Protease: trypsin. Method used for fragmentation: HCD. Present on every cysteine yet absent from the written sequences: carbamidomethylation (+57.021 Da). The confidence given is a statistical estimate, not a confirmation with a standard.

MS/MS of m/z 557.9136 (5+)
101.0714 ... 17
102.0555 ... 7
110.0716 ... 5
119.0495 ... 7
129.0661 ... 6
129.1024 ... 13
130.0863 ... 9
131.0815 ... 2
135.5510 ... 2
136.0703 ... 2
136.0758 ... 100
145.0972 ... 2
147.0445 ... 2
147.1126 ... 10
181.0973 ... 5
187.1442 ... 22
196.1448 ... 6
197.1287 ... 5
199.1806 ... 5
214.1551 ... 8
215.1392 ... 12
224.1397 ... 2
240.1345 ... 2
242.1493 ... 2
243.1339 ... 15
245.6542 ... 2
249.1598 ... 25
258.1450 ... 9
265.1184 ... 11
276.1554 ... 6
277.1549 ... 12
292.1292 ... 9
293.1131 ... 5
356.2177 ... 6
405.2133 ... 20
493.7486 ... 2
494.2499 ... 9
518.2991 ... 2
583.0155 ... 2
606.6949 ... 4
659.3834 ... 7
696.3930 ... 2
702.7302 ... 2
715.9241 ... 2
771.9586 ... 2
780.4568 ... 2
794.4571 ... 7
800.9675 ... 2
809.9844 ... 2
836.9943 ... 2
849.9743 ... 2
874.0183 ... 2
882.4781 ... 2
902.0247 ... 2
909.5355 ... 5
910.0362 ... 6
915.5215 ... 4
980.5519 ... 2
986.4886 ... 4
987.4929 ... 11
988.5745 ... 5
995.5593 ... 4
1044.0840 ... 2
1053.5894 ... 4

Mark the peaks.
| m/z | ion |
|---|---|
| 147.1126 | y1 |
| 276.1554 | y2 |
| 882.4781 | y7 |
| 995.5593 | y8 |
| 809.9844 | y13(2+) |
| 874.0183 | y14(2+) |
| 583.0155 | y14(3+) |
| 909.5355 | y15(2+) |
| 606.6949 | y15(3+) |
| 988.5745 | y17(2+) |
| 659.3834 | y17(3+) |
| 277.1549 | b2 |
| 405.2133 | b3 |
| 518.2991 | b4 |
| 129.1024 | y1-18 |
| 130.0863 | y1-17 |
| 258.1450 | y2-18 |
| 1044.0840 | y18-18(2+) |
| 249.1598 | a2 |
| 214.1551 | internal QI-28 |
| 215.1392 | internal IE-28 |
| 242.1493 | internal QI |
| 243.1339 | internal IE |
| 265.1184 | internal YE-28 |
| 292.1292 | internal YQ |
| 293.1131 | internal YE |
| 494.2499 | internal AREH |
| 101.0714 | imm Q |
| 102.0555 | imm E |
| 110.0716 | imm H |
| 136.0758 | imm Y |
| 910.0362 | y15(2+)+i |

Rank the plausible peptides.
IYQIYEGTAQIQRLIIAREHIEK
Reliability: high

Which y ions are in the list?
y1, y2, y7, y8, y13, y14, y15 and y17.

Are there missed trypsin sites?
2 (after R13 and R18).